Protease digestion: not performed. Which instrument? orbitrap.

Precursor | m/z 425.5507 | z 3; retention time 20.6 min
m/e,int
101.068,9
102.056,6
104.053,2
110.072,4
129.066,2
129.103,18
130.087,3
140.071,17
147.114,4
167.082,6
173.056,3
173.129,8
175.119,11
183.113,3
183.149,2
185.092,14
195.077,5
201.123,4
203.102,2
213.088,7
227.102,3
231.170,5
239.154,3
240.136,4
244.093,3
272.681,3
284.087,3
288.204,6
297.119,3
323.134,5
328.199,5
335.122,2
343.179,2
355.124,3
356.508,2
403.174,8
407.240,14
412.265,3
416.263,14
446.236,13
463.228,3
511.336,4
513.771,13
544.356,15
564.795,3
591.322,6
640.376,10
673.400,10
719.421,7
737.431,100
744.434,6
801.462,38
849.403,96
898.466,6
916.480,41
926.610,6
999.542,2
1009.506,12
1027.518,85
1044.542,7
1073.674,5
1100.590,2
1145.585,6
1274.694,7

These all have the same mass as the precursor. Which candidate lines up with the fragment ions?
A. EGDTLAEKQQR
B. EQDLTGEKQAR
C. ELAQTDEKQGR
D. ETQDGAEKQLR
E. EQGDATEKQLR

The answer is ETQDGAEKQLR, option D. Matched ions (b and y): 2 for A, 2 for B, 2 for C, 11 for D and 7 for E.

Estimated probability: 0.99
Matched peaks:
m/z 1027.518: y9-NH3
m/z 916.480: y8
m/z 801.462: y7
m/z 544.356: y4
m/z 416.263: y3
m/z 513.771: y9-H2O++
m/z 175.119: y1
m/z 673.400: y5
m/z 1044.542: y9
m/z 213.088: b2-H2O
m/z 744.434: y6
m/z 102.056: a1
m/z 1145.585: y10
m/z 288.204: y2
m/z 898.466: y8-H2O
m/z 328.199: y5-H2O++
m/z 244.093: internal DGA
m/z 564.795: y10-NH3++
m/z 272.681: y4++
m/z 203.102: a2